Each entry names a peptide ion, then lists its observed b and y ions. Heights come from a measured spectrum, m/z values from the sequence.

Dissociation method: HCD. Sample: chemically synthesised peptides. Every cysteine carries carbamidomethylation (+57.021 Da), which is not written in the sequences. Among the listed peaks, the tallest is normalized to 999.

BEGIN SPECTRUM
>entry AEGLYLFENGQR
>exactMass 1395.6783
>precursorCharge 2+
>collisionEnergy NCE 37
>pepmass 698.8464
Ion m/z & RelativeIntensity & assignment \\
175.119 & 210 & y1 \\
201.087 & 589 & b2 \\
258.108 & 999 & b3 \\
303.178 & 60 & y2 \\
360.199 & 100 & y3 \\
371.193 & 90 & b4 \\
432.222 & 30 & y7^2 \\
474.242 & 350 & y4 \\
603.284 & 270 & y5 \\
750.353 & 679 & y6 \\
863.437 & 569 & y7 \\
1026.500 & 559 & y8 \\
1139.584 & 30 & y9 \\
1196.606 & 130 & y10 \\
END SPECTRUM

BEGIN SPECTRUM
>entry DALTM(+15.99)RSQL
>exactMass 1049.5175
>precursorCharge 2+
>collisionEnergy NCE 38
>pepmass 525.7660
Ion m/z & RelativeIntensity & assignment \\
132.102 & 285 & y1 \\
187.071 & 910 & b2 \\
260.160 & 36 & y2 \\
300.155 & 143 & b3 \\
347.193 & 36 & y3 \\
376.192 & 71 & y6^2 \\
401.203 & 89 & b4 \\
432.734 & 36 & y7^2 \\
503.294 & 268 & y4 \\
650.329 & 392 & y5 \\
704.340 & 54 & b6 \\
751.377 & 999 & y6 \\
791.372 & 71 & b7 \\
864.461 & 214 & y7 \\
919.430 & 54 & b8 \\
END SPECTRUM

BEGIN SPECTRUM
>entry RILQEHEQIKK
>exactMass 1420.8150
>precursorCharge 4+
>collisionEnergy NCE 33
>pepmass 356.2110
Ion m/z & RelativeIntensity & assignment \\
130.102 & 50 & y3^3 \\
147.113 & 280 & y1 \\
261.489 & 30 & y6^3 \\
270.192 & 999 & b2 \\
275.208 & 180 & y2 \\
383.212 & 20 & b9^3 \\
383.277 & 320 & b3 \\
388.292 & 40 & y3 \\
389.222 & 70 & b6^2 \\
391.730 & 120 & y6^2 \\
453.743 & 60 & b7^2 \\
456.251 & 20 & y7^2 \\
511.335 & 80 & b4 \\
516.350 & 30 & y4 \\
517.773 & 20 & b8^2 \\
640.378 & 80 & b5 \\
645.393 & 80 & y5 \\
777.437 & 10 & b6 \\
782.452 & 30 & y6 \\
END SPECTRUM

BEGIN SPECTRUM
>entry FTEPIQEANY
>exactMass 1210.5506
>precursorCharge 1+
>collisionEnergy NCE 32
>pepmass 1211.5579
Ion m/z & RelativeIntensity & assignment \\
182.081 & 70 & y1 \\
249.123 & 450 & b2 \\
296.124 & 240 & y2 \\
367.161 & 210 & y3 \\
378.166 & 420 & b3 \\
475.219 & 579 & b4 \\
496.204 & 120 & y4 \\
588.303 & 390 & b5 \\
624.262 & 500 & y5 \\
716.361 & 440 & b6 \\
834.399 & 999 & y7 \\
845.404 & 380 & b7 \\
916.441 & 190 & b8 \\
END SPECTRUM

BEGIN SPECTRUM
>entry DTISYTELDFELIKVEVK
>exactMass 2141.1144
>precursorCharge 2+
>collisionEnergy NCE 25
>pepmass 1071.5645
Ion m/z & RelativeIntensity & assignment \\
147.113 & 100 & y1 \\
246.181 & 340 & y2 \\
330.166 & 100 & b3 \\
375.224 & 260 & y3 \\
417.198 & 250 & b4 \\
474.292 & 270 & y4 \\
602.387 & 569 & y5 \\
681.309 & 70 & b6 \\
715.471 & 60 & y6 \\
781.937 & 100 & y13^2 \\
810.352 & 70 & b7 \\
863.469 & 350 & y14^2 \\
906.985 & 999 & y15^2 \\
923.436 & 90 & b8 \\
957.598 & 70 & y8 \\
963.527 & 200 & y16^2 \\
1014.051 & 270 & y17^2 \\
1038.463 & 210 & b9 \\
1104.666 & 649 & y9 \\
1219.693 & 579 & y10 \\
1332.777 & 430 & y11 \\
1427.658 & 190 & b12 \\
1461.820 & 340 & y12 \\
1540.742 & 180 & b13 \\
1562.868 & 679 & y13 \\
1725.931 & 80 & y14 \\
1767.905 & 230 & b15 \\
1812.963 & 190 & y15 \\
1896.948 & 100 & b16 \\
1996.016 & 80 & b17 \\
END SPECTRUM